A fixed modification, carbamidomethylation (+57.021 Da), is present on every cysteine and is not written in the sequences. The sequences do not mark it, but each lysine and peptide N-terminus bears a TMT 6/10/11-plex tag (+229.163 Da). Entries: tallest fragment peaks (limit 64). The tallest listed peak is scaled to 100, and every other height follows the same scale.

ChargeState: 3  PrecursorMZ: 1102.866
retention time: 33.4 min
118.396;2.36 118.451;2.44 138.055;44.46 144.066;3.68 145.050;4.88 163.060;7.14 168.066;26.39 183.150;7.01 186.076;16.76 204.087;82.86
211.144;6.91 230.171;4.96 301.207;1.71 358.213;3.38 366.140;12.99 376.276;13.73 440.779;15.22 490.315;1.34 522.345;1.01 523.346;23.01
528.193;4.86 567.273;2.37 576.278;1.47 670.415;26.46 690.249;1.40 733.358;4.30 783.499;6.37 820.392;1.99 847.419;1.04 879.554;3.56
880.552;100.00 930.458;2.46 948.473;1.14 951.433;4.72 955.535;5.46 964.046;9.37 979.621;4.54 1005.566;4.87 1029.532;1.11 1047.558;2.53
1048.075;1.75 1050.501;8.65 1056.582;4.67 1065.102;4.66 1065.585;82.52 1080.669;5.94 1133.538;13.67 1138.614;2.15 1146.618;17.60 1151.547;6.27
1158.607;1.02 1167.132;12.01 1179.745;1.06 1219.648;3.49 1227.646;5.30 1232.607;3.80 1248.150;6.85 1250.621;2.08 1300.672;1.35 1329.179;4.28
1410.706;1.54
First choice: ANDSMVTVPLFFK, glycosylated (about 1379 Da of glycan, composition uncertain), taking the precursor as the M+1 isotope peak (0.90)
Observed mass: 3305.576 Da
Interpreted peaks:
138.055 ox HexNAc fragment
144.066 ox HexNAc fragment
168.066 ox HexNAc-2H2O
183.150 internal PL-CO
186.076 ox HexNAc-H2O
204.087 ox HexNAc
211.144 internal PL
230.171 intact tag
301.207 b1
358.213 internal PLF
366.140 ox HexHexNAc
376.276 y1
440.779 y5(2+)
490.315 y6(2+)
523.346 y2
528.193 ox Hex2HexNAc
670.415 y3
783.499 y4
847.419 b6
880.552 y5
930.458 b7-H2O
948.473 b7
964.046 Y0(2+)
979.621 y6
1029.532 b8-H2O
1065.585 Y1(2+)
1080.669 y7
1167.132 Y2(2+)
1179.745 y8
1248.150 Y3(2+)
1329.179 Y4(2+)

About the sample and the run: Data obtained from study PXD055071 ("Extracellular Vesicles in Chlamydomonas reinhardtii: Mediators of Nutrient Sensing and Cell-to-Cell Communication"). The sample derives from Chlamydomonas reinhardtii. The sample: material: extracellular vesicles from culture medium. Digest: trypsin. The mass spectrometer used was Orbitrap Fusion, with HCD as the fragmentation method.